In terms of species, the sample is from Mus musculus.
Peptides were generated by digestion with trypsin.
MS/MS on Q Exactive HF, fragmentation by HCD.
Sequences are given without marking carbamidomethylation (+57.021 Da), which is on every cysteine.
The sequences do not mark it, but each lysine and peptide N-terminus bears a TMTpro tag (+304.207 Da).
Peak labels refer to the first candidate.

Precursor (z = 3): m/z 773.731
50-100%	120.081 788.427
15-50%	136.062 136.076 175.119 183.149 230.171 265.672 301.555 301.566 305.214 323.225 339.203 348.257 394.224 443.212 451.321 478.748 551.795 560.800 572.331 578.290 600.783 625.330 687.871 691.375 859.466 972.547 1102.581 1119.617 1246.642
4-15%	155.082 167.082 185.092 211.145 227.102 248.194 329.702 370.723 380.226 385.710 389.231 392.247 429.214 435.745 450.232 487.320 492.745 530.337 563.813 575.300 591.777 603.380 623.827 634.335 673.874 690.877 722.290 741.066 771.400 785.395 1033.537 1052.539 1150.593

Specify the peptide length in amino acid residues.
17 residues long.

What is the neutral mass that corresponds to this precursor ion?
2318.171 Da [(m/z − 1.00728) × 3].

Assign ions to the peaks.
- 175.119: y1
- 450.232: y4
- 578.290: y5
- 691.375: y6
- 788.427: y7
- 859.466: y8
- 972.547: y9
- 1119.617: y10
- 443.212: b4 2+
- 492.745: b5 2+
- 600.783: b7 2+
- 771.400: y7-NH3
- 385.710: y7-H2O 2+
- 530.337: b2-H3PO4
- 265.672: b2-H3PO4 2+
- 329.702: b3-H3PO4 2+
- 394.224: b4-H3PO4 2+
- 1102.581: b7-H3PO4
- 551.795: b7-H3PO4 2+
- 591.777: b7-H2O 2+
- 625.330: b8-H3PO4 2+
- 741.066: parent-H3PO4 3+
- 183.149: internal-PL-CO
- 211.145: internal-PL
- 339.203: internal-PLQ
- 120.081: immonium F
- 305.214: cleaved tag

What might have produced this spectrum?
RS[Phospho]QEVTDFLAPLQTSSR (prob. 99%)

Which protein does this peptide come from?
Protein piccolo (Pclo, Q9QYX7), residues 4015 to 4031.